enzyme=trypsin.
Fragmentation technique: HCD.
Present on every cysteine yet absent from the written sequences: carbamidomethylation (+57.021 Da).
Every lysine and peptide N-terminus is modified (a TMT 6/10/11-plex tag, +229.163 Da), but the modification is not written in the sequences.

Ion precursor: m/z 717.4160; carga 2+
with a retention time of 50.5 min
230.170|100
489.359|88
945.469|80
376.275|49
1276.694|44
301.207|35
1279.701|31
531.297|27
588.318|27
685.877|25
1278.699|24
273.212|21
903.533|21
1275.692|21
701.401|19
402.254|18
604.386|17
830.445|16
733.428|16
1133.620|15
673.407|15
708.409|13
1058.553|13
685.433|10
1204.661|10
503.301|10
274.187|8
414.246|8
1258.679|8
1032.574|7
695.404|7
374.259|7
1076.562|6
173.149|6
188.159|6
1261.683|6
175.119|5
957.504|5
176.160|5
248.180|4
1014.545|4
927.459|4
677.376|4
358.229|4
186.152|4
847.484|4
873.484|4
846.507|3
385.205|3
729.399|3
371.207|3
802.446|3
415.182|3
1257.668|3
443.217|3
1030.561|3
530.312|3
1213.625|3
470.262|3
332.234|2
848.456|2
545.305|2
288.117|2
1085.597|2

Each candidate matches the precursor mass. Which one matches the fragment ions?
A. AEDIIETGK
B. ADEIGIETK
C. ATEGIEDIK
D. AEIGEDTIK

C, peptide ATEGIEDIK.

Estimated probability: 0.99
Assigned peaks: 376.275 -> y1; 489.359 -> y2; 604.386 -> y3; 733.428 -> y4; 846.507 -> y5; 903.533 -> y6; 1032.574 -> y7; 1133.620 -> y8; 301.207 -> b1; 402.254 -> b2; 531.297 -> b3; 588.318 -> b4; 701.401 -> b5; 830.445 -> b6; 945.469 -> b7; 1058.553 -> b8; 927.459 -> b7-H2O; 273.212 -> a1; 374.259 -> a2; 503.301 -> a3; 673.407 -> a5; 802.446 -> a6; 1030.561 -> a8; 708.409 -> parent-H2O(2+); 288.117 -> internal-TEG; 415.182 -> internal-GIED; 230.170 -> tag ion